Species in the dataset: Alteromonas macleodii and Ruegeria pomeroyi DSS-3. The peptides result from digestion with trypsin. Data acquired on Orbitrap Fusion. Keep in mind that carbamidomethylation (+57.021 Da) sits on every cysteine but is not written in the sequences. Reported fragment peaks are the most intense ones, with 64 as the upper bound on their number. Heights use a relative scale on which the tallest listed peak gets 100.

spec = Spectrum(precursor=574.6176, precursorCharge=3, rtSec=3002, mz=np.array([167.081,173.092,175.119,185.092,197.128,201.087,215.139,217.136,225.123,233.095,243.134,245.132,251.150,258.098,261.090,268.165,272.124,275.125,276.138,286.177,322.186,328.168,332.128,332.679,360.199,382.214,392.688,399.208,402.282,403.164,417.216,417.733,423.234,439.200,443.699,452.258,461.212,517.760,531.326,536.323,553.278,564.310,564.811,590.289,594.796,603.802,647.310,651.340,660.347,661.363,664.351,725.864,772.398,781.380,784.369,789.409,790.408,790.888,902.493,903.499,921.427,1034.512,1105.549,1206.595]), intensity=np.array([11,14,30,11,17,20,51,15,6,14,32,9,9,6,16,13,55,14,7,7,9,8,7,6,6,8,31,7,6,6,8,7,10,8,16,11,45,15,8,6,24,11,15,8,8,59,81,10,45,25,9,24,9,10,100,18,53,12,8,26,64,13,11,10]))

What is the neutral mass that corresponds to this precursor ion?
In daltons, 1720.831, from (m/z − 1.00728) × 3.

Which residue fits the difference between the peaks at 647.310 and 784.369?
The residue matching the gap of 137.059 is histidine (H), residue mass 137.059.

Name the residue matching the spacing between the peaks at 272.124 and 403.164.
The peaks are 131.040 apart, matching methionine (M) with residue mass 131.040.

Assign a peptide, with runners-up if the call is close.
AAEMLTAIHHGETGQR, probability 0.99

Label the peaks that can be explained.
175.12,y1
360.20,y3
590.29,y5
647.31,y6
784.37,y7
392.69,y7^2+
921.43,y8
461.21,y8^2+
1034.51,y9
517.76,y9^2+
1105.55,y10
553.28,y10^2+
1206.60,y11
603.80,y11^2+
660.35,y12^2+
725.86,y13^2+
272.12,b3
403.16,b4
594.80,y11-H2O^2+
651.34,y12-H2O^2+
781.38,y14-H2O^2+
173.09,internal-TA
197.13,internal-LT-H2O
201.09,internal-AE
215.14,internal-LT
217.14,internal-ML-CO
233.10,internal-EM-CO
245.13,internal-ML
251.15,internal-IH
261.09,internal-EM
268.17,internal-LTA-H2O
275.13,internal-HH
286.18,internal-LTA
322.19,internal-AIH
332.13,internal-AEM
417.22,internal-MLTA
423.23,internal-TAIH